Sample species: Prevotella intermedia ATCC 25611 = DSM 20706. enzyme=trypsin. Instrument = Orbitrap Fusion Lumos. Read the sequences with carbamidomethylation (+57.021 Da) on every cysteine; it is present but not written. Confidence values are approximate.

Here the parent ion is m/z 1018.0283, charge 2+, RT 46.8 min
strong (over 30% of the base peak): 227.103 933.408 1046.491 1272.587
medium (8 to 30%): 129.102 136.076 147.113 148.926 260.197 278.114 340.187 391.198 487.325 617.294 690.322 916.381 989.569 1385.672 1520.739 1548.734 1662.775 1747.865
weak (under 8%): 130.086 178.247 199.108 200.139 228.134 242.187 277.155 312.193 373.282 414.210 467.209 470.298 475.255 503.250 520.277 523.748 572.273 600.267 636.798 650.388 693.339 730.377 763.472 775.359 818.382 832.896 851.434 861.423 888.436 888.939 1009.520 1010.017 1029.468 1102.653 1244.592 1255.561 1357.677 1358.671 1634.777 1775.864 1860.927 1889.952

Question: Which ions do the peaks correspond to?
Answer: 147.113 -> y1 | 260.197 -> y2 | 373.282 -> y3 | 487.325 -> y4 | 650.388 -> y5 | 763.472 -> y6 | 989.569 -> y8 | 1102.653 -> y9 | 414.210 -> b3 | 690.322 -> b5 | 818.382 -> b6 | 933.408 -> b7 | 1046.491 -> b8 | 523.748 -> b8++ | 572.273 -> b9++ | 1272.587 -> b10 | 636.798 -> b10++ | 1385.672 -> b11 | 693.339 -> b11++ | 1548.734 -> b12 | 1662.775 -> b13 | 1775.864 -> b14 | 888.436 -> b14++ | 129.102 -> y1-H2O | 130.086 -> y1-NH3 | 242.187 -> y2-H2O | 470.298 -> y4-NH3 | 1860.927 -> y15-H2O | 916.381 -> b7-NH3 | 1029.468 -> b8-NH3 | 1255.561 -> b10-NH3 | 1244.592 -> a10 | 1357.677 -> a11 | 1520.739 -> a12 | 1634.777 -> a13 | 1747.865 -> a14 | 1009.520 -> p-NH3++ | 199.108 -> int PE-CO | 200.139 -> int NI-CO | 227.103 -> int PE | 228.134 -> int NI | 277.155 -> int IY | 278.114 -> int YN | 340.187 -> int IPE | 391.198 -> int IYN | 503.250 -> int PEIY | 617.294 -> int PEIYN | 730.377 -> int PEIYNI | 136.076 -> imm. Y | 888.939 -> b14++ iso1 | 1010.017 -> p-NH3++ iso1 | 1358.671 -> a11 iso1

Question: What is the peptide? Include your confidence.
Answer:
1. RQEFEQDIPEIYNILK	99%

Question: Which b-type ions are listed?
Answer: b3, b5, b6, b7, b8, b9, b10, b11, b12, b13 and b14.

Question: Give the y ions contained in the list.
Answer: y1, y2, y3, y4, y5, y6, y8 and y9.

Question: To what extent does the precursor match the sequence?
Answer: m/z (calc) = 1018.0284; error = -0.1 ppm.

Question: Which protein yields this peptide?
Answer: Tryptophan--tRNA ligase (PI172_1749, A0AAD1BHE6), residues 313 to 328 (not unique: other genes encoding it, 2).